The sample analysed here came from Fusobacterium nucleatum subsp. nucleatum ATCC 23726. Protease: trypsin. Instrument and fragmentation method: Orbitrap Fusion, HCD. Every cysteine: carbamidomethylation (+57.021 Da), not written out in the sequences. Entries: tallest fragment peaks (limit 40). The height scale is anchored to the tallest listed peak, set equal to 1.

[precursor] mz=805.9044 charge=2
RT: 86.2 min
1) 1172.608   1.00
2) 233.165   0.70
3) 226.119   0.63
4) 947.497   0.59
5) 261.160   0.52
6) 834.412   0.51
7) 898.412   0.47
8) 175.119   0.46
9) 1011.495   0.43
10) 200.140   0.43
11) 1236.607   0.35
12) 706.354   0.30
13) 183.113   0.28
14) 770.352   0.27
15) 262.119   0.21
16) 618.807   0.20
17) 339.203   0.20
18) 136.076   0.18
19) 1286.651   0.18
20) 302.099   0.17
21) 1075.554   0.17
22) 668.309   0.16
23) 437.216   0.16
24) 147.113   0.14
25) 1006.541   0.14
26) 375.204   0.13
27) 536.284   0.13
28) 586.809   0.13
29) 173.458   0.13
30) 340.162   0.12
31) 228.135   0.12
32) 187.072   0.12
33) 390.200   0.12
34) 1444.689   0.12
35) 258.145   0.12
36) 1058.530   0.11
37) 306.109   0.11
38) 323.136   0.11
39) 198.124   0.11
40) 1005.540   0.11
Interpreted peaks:
175.119,y1 +R
437.216,y3 +FD
536.284,y4 +V
770.352,y6 +SM(ox)
898.412,y7 +Q
1011.495,y8 +I
1236.607,y10 +PQ
618.807,y10++
261.160,b2 +IF
375.204,b3 +N
706.354,y6-CH4SO
834.412,y7-CH4SO
947.497,y8-CH4SO
1075.554,y9-CH4SO
1172.608,y10-CH4SO
586.809,y10-CH4SO++
1286.651,y11-CH4SO
233.165,a2
339.203,internal PQI
340.162,internal NPQ
Rank 1: IFNPQIQSM(ox)VFDR [0.99]
Molecular formula: C72H111N19O21S
Precursor error: +1.2 ppm
Matched intensity: 66%
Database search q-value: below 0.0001
From protein: Aspartate--tRNA ligase (aspS, Q8RGJ4)
Residues: 495-507
Observed mass: 1609.794 Da